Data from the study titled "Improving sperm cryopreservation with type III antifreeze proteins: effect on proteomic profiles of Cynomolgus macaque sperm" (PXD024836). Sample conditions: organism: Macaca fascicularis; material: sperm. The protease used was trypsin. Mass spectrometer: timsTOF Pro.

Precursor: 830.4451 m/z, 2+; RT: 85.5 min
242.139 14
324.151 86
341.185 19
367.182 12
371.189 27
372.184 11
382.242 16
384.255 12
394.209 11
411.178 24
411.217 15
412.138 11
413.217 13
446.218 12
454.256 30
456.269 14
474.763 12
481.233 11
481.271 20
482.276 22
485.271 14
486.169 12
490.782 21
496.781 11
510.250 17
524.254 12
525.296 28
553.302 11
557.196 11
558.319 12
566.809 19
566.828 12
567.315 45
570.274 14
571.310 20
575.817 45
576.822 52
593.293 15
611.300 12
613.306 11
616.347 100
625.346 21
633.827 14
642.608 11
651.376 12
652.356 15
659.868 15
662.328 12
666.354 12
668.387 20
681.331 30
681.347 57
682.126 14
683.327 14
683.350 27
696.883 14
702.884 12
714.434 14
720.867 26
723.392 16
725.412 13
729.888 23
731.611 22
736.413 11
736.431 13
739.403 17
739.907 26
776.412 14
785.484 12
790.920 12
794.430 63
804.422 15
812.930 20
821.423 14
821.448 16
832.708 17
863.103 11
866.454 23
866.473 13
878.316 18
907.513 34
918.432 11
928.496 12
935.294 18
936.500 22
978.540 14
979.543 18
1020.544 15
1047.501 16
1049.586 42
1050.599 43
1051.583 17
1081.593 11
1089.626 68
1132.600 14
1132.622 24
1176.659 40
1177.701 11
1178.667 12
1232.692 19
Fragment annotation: {"324.15": "y3", "411.18": "y4", "510.25": "y5", "611.30": "y6", "866.45": "y9", "979.54": "y10", "481.27": "b6", "681.35": "b8", "794.43": "b9", "907.51": "b10", "978.54": "b11", "1049.59": "b12", "593.29": "y6-H2O", "776.41": "b9-H2O", "1132.62": "b13-H2O"}
Hits:
1) LAGPAAAELLAATVSTGF | 0.90
PTMs: none | Formula: C75H122N18O24 | Monoisotopic mass: 1658.8879 Da | Mass error: -7.4 ppm | Explained intensity: 22% | Backbone bonds with an ion: 9 of 17 | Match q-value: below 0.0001 | Neutral mass: 1658.876 Da | Termini: one end was not made by the enzyme | Stretches of unproven order: L1-A6, A7-E8, T16-F18